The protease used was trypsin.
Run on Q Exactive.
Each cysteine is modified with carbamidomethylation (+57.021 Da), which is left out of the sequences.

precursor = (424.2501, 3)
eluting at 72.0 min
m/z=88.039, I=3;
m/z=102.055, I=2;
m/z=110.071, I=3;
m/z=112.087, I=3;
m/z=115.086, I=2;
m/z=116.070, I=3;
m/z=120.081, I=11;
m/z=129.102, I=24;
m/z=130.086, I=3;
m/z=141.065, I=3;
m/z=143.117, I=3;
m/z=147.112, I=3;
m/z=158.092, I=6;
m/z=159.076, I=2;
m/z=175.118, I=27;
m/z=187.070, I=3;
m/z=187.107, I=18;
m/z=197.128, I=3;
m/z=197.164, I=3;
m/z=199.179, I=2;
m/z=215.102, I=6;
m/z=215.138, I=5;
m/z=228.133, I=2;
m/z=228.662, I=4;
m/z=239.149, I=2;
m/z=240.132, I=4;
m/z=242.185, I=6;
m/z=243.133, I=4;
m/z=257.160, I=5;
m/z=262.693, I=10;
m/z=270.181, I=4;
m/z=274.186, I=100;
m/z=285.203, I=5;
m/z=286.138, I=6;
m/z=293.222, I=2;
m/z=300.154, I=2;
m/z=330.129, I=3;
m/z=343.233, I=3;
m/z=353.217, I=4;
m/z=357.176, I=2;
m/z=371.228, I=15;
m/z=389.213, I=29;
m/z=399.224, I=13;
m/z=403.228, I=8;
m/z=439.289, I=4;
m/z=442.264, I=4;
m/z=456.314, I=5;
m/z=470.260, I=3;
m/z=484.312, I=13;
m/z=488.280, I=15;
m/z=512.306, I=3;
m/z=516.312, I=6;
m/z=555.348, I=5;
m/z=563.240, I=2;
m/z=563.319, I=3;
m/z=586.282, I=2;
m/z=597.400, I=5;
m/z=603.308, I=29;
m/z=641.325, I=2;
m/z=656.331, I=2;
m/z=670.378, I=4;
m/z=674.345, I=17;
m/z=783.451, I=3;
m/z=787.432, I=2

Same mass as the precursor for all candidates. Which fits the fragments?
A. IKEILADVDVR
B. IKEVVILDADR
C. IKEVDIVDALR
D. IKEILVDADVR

Option: A; peptide: IKEILADVDVR. b and y ions with a match: 12 for A, 3 for B, 3 for C and 9 for D.

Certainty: firm
Assigned peaks:
imm. D: 88.039
imm. E: 102.055
imm. R-NH3: 112.087
y1-NH3: 158.092
AD-CO internal: 159.076
y1: 175.118
AD internal: 187.070
DV-CO internal: 187.107
DV internal: 215.102
EI-CO internal: 215.138
b2: 242.185
EI internal: 243.133
y2-NH3: 257.160
y2: 274.186
ADV internal: 286.138
LAD internal: 300.154
DVD internal: 330.129
a3: 343.233
b3-H2O: 353.217
b3: 371.228
y3: 389.213
LADV internal: 399.224
a4: 456.314
b4: 484.312
y4: 488.280
y5-NH3: 586.282
b5: 597.400
y5: 603.308
y6-H2O: 656.331
y6: 674.345
b7: 783.451
y7: 787.432